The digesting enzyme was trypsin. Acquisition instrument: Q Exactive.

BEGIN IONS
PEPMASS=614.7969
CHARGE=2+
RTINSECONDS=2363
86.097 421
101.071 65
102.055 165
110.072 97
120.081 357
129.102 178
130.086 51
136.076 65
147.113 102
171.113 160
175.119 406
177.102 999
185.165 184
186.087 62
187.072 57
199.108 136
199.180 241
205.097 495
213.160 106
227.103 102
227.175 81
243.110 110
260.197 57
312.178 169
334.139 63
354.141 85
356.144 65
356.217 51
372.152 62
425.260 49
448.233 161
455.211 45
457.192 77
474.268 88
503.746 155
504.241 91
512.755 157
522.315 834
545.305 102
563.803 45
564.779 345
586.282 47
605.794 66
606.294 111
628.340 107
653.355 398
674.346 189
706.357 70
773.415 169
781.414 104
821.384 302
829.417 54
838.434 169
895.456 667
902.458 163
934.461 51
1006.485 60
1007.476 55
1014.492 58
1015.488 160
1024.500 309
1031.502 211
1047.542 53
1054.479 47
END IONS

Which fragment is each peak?
| m/z | ion |
|---|---|
| 175.12 | y1 +R |
| 312.18 | y2 +H |
| 425.26 | y3 +L |
| 522.32 | y4 +P |
| 653.36 | y5 +M |
| 781.41 | y6 +Q |
| 838.43 | y7 +G |
| 895.46 | y8 +G |
| 448.23 | y8^2 |
| 1024.50 | y9 +E |
| 512.76 | y9^2 |
| 586.28 | y10^2 +F |
| 205.10 | b2 +GF |
| 334.14 | b3 +E |
| 1054.48 | b10 |
| 1006.49 | y9-18 |
| 1007.48 | y9-17 |
| 503.75 | y9-18^2 |
| 504.24 | y9-17^2 |
| 177.10 | a2 |
| 605.79 | p-18^2 |
| 186.09 | internal GQ |
| 187.07 | internal EG |
| 243.11 | internal GGQ |
| 372.15 | internal EGGQ |
| 86.10 | imm L/I |
| 101.07 | imm Q |
| 102.06 | imm E |
| 110.07 | imm H |
| 120.08 | imm F |

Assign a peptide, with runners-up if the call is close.
- GFEGGQMPLHR (almost certain, 99%)

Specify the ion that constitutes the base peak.
m/z 177.102: a2, the first 2 residues (GF), charge 1+, minus CO.